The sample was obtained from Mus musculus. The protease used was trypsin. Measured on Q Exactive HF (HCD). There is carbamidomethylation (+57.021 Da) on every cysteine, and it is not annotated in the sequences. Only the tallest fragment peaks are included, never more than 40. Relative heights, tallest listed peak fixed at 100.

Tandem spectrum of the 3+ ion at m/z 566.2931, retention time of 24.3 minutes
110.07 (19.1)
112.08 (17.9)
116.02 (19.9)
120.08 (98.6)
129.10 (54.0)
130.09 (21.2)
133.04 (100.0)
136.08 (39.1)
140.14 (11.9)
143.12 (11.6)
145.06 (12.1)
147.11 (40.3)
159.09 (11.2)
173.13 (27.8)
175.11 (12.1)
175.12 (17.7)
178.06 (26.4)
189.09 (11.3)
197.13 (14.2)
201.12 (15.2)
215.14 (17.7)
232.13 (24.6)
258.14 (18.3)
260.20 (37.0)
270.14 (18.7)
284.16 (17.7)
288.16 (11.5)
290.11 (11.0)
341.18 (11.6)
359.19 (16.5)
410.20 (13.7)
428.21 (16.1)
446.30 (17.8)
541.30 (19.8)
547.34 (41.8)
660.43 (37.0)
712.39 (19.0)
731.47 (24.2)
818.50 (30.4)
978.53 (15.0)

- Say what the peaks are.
  y1 (147.11); y2 (260.20); y4 (446.30); y5 (547.34); y6 (660.43); y7 (731.47); y8 (818.50); y9 (978.53); b2 (145.06); b3 (258.14); b4 (359.19); y1-H2O (129.10); y1-NH3 (130.09); y4-NH3^2+ (215.14); b4-H2O (341.18); b5-H2O (428.21); b6-H2O (541.30); internal TSV-H2O (270.14); internal TSV (288.16); C(cam) immonium (133.04)

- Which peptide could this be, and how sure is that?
  SGLTSICCSALTSVLK, probability 99%